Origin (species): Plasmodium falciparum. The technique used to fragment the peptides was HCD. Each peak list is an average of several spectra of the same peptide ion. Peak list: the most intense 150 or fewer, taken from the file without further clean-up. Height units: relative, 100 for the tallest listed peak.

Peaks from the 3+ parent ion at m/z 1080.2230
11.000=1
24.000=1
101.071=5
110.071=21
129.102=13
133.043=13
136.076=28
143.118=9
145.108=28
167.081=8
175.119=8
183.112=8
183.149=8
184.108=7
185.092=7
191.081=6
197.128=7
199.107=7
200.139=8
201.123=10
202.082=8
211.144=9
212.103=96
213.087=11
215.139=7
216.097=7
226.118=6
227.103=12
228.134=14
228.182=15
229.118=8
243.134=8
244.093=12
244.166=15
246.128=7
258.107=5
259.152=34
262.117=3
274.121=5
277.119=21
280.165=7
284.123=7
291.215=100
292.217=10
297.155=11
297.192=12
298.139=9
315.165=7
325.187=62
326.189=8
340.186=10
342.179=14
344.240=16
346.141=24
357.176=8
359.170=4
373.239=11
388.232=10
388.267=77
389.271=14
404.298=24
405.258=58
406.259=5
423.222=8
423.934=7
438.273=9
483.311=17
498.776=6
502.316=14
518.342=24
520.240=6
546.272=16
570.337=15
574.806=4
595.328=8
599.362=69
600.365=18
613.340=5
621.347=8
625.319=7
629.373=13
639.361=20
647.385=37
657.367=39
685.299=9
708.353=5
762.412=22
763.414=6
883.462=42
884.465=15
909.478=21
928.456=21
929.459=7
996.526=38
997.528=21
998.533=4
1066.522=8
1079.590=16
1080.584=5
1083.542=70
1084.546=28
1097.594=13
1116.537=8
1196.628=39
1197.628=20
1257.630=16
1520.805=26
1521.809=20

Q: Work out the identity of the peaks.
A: 291.215 -> y1, 212.103 -> int(PN), 1083.542 -> y8, 325.187 -> int(PNI), 405.258 -> y2, 883.462 -> b7, 1196.628 -> y9, 657.367 -> b5, 647.385 -> y4, 259.152 -> b1, 145.108 -> intact tag, 1084.546 -> y8 isotope, 1520.805 -> y12, 518.342 -> y3, 762.412 -> y5, 909.478 -> y6, 1197.628 -> y9 isotope, 639.361 -> b5-H2O, 1521.809 -> y12 isotope, 344.240 -> a2, 1257.630 -> b10, 570.337 -> b4, 884.465 -> b7 isotope, 228.134 -> int(LN), 1097.594 -> b9, 629.373 -> y4-H2O, 133.043 -> imm. C(cam), 227.103 -> int(PE), 297.155 -> int(LNS-H2O), 388.232 -> y2-NH3, 292.217 -> y1 isotope, 340.186 -> int(PEL), 201.123 -> int(IS), 211.144 -> int(IP), 438.273 -> int(PNII), 167.081 -> int(SP-H2O), 200.139 -> int(LN-CO), 202.082 -> int(NS), 183.112 -> int(IS-H2O), 357.176 -> int(EIN), 326.189 -> int(PNI) isotope, 243.134 -> int(EL), 183.149 -> int(IP-CO), 1066.522 -> y8-NH3, 185.092 -> int(SP), 197.128 -> int(LT-H2O), 184.108 -> int(PN-CO), 199.107 -> int(PT), 246.128 -> int(C[Carbamidomethyl]L-CO), 625.319 -> int(PTSPEL), 315.165 -> int(LNS), 215.139 -> int(LT), 763.414 -> y5 isotope, 274.121 -> int(C[Carbamidomethyl]L), 406.259 -> y2 isotope, 359.170 -> int(FPN)

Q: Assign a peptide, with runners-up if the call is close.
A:
#1 [iTRAQ4plex]-NIPTSPELTC[Carbamidomethyl]LNSFPNIISSFDEINK[iTRAQ4plex] (near certain)